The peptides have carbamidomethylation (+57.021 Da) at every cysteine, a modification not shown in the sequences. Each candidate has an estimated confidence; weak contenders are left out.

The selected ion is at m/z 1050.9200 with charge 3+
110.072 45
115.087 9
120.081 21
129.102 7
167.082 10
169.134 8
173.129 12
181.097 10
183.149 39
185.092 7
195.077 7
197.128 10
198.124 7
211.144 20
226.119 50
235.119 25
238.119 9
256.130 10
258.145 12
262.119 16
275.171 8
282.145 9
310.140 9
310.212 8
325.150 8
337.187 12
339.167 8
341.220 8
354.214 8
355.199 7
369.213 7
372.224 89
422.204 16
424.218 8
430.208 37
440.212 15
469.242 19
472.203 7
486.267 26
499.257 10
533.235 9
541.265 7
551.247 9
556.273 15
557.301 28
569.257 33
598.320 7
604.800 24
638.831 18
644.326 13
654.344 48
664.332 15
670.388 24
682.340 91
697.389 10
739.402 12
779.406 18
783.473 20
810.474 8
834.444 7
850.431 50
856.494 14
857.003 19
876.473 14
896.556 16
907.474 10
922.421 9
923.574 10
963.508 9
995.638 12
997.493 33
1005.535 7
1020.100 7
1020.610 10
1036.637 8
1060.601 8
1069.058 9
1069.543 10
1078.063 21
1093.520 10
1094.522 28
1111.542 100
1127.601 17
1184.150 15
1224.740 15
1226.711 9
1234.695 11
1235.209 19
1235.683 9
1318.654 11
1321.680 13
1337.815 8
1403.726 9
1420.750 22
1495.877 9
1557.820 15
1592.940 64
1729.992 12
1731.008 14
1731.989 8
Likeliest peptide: PPSGTELPAFNPIVHPSAITQVLLLANPQK as its M+1 isotope
Confidence: probable
Matched intensity: 79% | Bonds covered: 22 of 29 | Protein: ADP-ribosylation factor-binding protein GGA1 (GGA1, Q9UJY5) | Location: 574-603 | Taxon: Homo sapiens | Measured neutral mass: 3149.738 Da (M+1 peak)
Assignments: 110.072 -> H immonium | 120.081 -> F immonium | 129.102 -> y1-H2O | 167.082 -> int. PS-H2O | 183.149 -> int. LP-CO | 185.092 -> int. PS | 198.124 -> int. PQ-CO | 211.144 -> int. LP | 226.119 -> int. PQ | 235.119 -> int. HP | 238.119 -> int. PSA-H2O | 256.130 -> int. PSA | 258.145 -> y2-NH3 | 262.119 -> int. FN | 275.171 -> y2 | 282.145 -> b3 | 310.212 -> int. PIV | 339.167 -> b4 | 341.220 -> int. QVL | 354.214 -> y3-H2O | 355.199 -> y3-NH3 | 369.213 -> int. PSAI | 372.224 -> y3 | 422.204 -> b5-H2O | 430.208 -> int. PAFN | 440.212 -> b5 | 469.242 -> y4-NH3 | 472.203 -> int. PSGTE | 486.267 -> y4 | 541.265 -> a6 | 551.247 -> b6-H2O | 557.301 -> y5 | 569.257 -> b6 | 598.320 -> int. PSAITQ | 654.344 -> a7 | 664.332 -> b7-H2O | 670.388 -> y6 | 682.340 -> b7 | 783.473 -> y7 | 850.431 -> b9 | 856.494 -> y16-H2O^2 | 857.003 -> y16-H2O^2+i | 896.556 -> y8 | 963.508 -> b19^2 | 997.493 -> b10 | 1020.100 -> y19^2 | 1020.610 -> y19^2+i | 1069.058 -> b21-H2O^2 | 1069.543 -> b21-NH3^2 | 1078.063 -> b21^2 | 1093.520 -> b11-H2O | 1094.522 -> b11-NH3 | 1111.542 -> b11 | 1127.601 -> b22^2 | 1184.150 -> b23^2 | 1224.740 -> y11 | 1234.695 -> y23^2 | 1321.680 -> b13 | 1337.815 -> y12 | 1403.726 -> b14-NH3 | 1420.750 -> b14 | 1495.877 -> y14 | 1557.820 -> b15 | 1592.940 -> y15 | 1729.992 -> y16 | 1731.008 -> y16+i

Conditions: The sample comes from Homo sapiens. The fragments were produced by HCD.